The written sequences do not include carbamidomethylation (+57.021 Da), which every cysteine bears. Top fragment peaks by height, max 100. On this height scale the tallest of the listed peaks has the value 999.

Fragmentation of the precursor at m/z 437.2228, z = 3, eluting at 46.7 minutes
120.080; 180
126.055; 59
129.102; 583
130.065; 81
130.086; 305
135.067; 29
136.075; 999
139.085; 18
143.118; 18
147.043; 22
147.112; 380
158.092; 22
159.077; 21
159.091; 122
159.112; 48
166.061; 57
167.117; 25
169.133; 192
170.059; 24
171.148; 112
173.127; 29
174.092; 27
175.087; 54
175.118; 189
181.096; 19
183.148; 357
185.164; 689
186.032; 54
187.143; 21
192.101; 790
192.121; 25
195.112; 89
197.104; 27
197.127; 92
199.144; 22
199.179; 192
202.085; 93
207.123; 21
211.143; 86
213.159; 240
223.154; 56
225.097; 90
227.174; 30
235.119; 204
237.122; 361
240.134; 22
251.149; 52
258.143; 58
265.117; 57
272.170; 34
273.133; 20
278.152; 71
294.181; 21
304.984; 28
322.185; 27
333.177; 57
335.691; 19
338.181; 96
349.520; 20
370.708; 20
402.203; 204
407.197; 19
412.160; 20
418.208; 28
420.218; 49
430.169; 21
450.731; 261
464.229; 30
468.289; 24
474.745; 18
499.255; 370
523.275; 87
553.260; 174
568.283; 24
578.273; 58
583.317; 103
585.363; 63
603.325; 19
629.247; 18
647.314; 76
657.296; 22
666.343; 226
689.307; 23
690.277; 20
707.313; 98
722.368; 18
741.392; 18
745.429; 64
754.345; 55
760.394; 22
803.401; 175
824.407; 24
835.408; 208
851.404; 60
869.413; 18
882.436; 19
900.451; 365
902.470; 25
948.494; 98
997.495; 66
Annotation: {"147.112": "y1 +K", "278.152": "y2 +M", "464.229": "y3 +W", "578.273": "y4 +N", "707.313": "y5 +E", "835.408": "y6 +K", "418.208": "y6++", "948.494": "y7 +L", "474.745": "y7++", "523.275": "y8++ +P", "265.117": "b2 +YT", "129.102": "y1-H2O", "130.086": "y1-NH3", "689.307": "y5-H2O", "237.122": "a2", "412.160": "int ENW-H2O", "430.169": "int ENW", "136.075": "immonium Y", "159.091": "immonium W"}
Putative peptide: YTPLKENWMK
Estimated probability: 0.99
Modifications: none | Molecular formula: C61H92N14O16S | Theoretical neutral mass: 1308.6536 Da | Mass error: -5.4 ppm | Intensity explained: 32% | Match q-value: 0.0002 | Residues whose order the peaks leave open: Y1-T2
Probable second peptide in the scan: IVVPPHLGYGEK, 3+, precursor 436.91. Ions: b2 213.159, y3 333.177, y5 553.260, y6 666.343, y7 803.401, y8 900.451

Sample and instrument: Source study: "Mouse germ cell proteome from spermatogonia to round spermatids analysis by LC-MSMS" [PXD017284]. Sampled organism(s): Mus musculus. Recorded for this sample: material: male germ cells; fraction: fraction 4. Proteolysis was carried out with trypsin. Instrument: Q Exactive HF, HCD.